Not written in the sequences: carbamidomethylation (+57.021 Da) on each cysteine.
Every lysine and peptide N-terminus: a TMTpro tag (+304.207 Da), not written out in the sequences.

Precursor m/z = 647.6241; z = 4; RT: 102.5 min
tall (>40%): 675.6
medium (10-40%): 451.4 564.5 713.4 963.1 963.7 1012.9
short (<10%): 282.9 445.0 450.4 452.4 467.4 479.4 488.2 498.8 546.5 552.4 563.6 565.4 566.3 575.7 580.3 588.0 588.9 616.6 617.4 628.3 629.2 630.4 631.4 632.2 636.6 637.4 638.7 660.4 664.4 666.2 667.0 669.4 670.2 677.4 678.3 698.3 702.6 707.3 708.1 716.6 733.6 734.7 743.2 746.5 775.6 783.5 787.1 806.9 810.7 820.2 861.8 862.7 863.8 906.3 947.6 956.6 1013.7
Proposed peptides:
1. ELVELSQASPHDISNVLK, confident
PTMs: only the fixed ones; Formula: C102[13C]14H193N25[15N]4O36; Theoretical neutral mass: 2586.4514 Da; Precursor mass error: +6.1 ppm; Organism: Homo sapiens; Precursor neutral mass: 2586.467 Da
Peak identities:
ion	m/z
y1	451.4
y2	564.5
y2++	282.9
y10++	707.3
b9++	631.4
b13++	862.7
b15++	963.1
b16++	1012.9
y1 isotope	452.4
y2 isotope	565.4

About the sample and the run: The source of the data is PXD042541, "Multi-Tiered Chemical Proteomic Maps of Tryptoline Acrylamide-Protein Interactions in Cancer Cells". Sample origin: Homo sapiens. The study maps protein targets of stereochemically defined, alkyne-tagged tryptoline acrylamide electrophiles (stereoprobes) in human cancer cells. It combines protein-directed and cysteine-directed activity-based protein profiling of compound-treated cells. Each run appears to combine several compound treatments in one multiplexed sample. Conditions of this sample: strain: Ramos; material: cells. Protease: trypsin. These are CID spectra. The fragment scans are low resolution (about ±0.5 m/z).